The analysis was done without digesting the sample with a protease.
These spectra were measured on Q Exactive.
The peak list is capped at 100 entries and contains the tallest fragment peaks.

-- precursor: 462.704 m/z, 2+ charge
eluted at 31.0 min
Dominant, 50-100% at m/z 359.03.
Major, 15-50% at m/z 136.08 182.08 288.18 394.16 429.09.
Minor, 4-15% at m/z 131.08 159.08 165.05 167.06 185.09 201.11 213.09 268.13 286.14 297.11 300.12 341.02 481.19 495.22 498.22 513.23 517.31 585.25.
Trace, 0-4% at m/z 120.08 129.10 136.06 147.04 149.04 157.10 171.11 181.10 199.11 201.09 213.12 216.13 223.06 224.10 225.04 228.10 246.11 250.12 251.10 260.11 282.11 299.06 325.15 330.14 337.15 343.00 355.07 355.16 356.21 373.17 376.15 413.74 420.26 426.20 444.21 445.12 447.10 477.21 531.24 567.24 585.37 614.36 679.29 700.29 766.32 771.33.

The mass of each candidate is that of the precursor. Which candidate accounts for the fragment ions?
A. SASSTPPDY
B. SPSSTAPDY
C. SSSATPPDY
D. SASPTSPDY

Candidate D: SASPTSPDY. In terms of matched b and y ions, the counts are 8 for A, 5 for B, 4 for C and 10 for D.

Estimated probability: 99%
Fragment ions:
a2 131.08
imm(Y) 136.08
b2 159.08
y1 182.08
b3-H2O 228.10
b3 246.11
internal SPT-H2O 268.13
internal SPD-H2O 282.11
internal SPT 286.14
y2 297.11
internal SPD 300.12
b4-H2O 325.15
internal SPTS 373.17
y3-H2O 376.15
y3 394.16
b5-H2O 426.20
b5 444.21
y4 481.19
internal PTSPD 498.22
b6-H2O 513.23
b6 531.24
y6 679.29
y7 766.32